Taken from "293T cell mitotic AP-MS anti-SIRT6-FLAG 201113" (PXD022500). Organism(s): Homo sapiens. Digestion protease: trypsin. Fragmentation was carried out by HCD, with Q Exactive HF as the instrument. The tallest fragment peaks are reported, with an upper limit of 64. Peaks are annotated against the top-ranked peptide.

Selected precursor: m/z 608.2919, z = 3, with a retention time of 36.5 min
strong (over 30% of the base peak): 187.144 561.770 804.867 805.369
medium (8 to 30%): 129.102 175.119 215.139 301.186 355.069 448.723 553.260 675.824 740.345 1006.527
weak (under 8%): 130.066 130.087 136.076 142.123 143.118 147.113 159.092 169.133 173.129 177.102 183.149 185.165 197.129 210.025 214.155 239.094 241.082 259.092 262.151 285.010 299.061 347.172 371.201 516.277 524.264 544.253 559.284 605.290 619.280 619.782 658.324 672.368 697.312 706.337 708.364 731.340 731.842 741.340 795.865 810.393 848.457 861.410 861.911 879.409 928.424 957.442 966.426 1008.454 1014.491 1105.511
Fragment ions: y1 +R 175.119, y3 +YW 524.264, y6 2+ +SRE 448.723, y8 2+ +PE 561.770, y9 2+ +D 619.280, y10 2+ +L 675.824, y11 2+ +E 740.345, y12 2+ +E 804.867, y13 2+ +L 861.410, b2 +TL 215.139, b12 2+ 731.842, y6-NH3 879.409, y7-NH3 1008.454, y8-NH3 1105.511, y8-NH3 2+ 553.260, y11-H2O 2+ 731.340, y12-H2O 2+ 795.865, b2-H2O 197.129, a2 187.144, int EE-H2O 241.082, int EE 259.092, immonium Y 136.076, immonium W 159.092, y9 2+ M+1 619.782, y12 2+ M+1 805.369, y13 2+ M+1 861.911
Peptide call: TLEELDPESREYWR
Match confidence: 0.99
Mods: none | Formula: C80H119N21O28 | Calculated mass: 1821.8533 Da | Error: +0.3 ppm | Taxon: Homo sapiens | Neutral mass: 1821.854 Da